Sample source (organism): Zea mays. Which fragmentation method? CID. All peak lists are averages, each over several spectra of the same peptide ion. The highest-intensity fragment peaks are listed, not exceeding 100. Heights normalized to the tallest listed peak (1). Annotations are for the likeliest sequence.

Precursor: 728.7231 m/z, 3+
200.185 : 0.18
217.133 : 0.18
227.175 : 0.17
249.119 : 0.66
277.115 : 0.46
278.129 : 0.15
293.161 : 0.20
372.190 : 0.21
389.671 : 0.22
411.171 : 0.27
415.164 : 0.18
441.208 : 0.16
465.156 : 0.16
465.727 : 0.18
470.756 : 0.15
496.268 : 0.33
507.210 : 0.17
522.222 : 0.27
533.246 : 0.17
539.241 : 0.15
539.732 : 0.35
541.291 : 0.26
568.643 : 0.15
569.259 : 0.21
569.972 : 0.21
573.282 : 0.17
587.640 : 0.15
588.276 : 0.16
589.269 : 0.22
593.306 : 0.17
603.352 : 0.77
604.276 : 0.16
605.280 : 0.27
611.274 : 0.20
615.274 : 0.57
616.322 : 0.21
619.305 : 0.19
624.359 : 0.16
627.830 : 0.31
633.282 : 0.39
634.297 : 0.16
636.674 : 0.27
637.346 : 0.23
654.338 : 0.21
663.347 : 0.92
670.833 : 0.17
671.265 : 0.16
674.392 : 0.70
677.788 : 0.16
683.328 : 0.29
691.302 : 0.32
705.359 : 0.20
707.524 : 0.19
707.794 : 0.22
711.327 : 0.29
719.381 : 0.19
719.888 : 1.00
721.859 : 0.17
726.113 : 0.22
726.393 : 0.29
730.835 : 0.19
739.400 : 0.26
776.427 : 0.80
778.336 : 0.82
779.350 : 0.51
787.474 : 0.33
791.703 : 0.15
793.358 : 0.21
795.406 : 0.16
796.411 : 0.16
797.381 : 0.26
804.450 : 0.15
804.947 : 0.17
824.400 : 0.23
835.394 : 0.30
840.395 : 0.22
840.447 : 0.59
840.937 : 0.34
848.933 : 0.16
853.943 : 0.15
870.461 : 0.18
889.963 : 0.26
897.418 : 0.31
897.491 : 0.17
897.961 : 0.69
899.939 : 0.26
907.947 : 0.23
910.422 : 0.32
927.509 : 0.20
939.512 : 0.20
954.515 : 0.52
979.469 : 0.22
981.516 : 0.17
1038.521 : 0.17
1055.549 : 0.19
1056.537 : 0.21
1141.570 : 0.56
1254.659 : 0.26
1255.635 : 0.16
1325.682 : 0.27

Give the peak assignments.
y6 (739.400), y7 (840.447), y8 (939.512), y10 (1141.570), y11 (1254.659), y11^2 (627.830), y12 (1325.682), y12^2 (663.347), y13^2 (719.888), y14^2 (776.427), y17^2 (954.515), y17^3 (636.674), b2 (277.115), b5 (633.282), y5-NH3^2 (293.161), y12-H2O^2 (654.338), b3-H2O (372.190), b5-H2O (615.274), a2 (249.119), a5 (605.280), b5 isotope (634.297)

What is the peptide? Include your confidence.
EFLNELLAISDVTHENLVK
Posterior probability: 0.99